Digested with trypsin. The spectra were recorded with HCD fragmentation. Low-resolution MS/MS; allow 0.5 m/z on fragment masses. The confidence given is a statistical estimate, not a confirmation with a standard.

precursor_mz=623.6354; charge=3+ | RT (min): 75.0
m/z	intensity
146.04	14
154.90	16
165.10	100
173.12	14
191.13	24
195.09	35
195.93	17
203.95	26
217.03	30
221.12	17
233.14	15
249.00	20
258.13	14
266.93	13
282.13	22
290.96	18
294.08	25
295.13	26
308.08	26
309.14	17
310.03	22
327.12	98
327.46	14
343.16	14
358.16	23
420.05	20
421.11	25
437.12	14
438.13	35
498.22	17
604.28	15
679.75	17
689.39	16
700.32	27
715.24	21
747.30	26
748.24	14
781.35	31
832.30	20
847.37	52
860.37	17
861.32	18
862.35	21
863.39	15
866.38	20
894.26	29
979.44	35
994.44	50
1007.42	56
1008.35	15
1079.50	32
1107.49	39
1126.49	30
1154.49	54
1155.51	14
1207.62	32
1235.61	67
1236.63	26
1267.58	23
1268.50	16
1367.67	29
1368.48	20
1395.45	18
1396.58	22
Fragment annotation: y3 +HGN at 327.12 | y6 +FIQ at 715.24 | y6(2+) at 358.16 | y7 +F at 862.35 | y13(2+) at 781.35 | y14(2+) +C(cam) at 861.32 | b2 +FC(cam) at 308.08 | b6 at 747.30 | b7 +F at 894.26 | b8 +L at 1007.42 | b9 +F at 1154.49 | y3-NH3 at 310.03 | y4-H2O at 437.12 | y4-NH3 at 438.13 | b14-NH3(2+) or b14-H2O(2+) at 860.37 | b6 iso1 at 748.24 | y7 iso1 at 863.39 | b8 iso1 at 1008.35 | b9 iso1 at 1155.51
Potential peptides:
1. FC(cam)ADRPFLFFIQHGN	0.99
Chemical formula: C88H121N23O21S | Theoretical neutral mass: 1867.8828 Da | Mass error: +0.8 ppm | Bonds covered: 7 of 14 | Cleavage: one end was not made by the enzyme | Order taken from the database: A3-P6, F10-Q12, H13-N15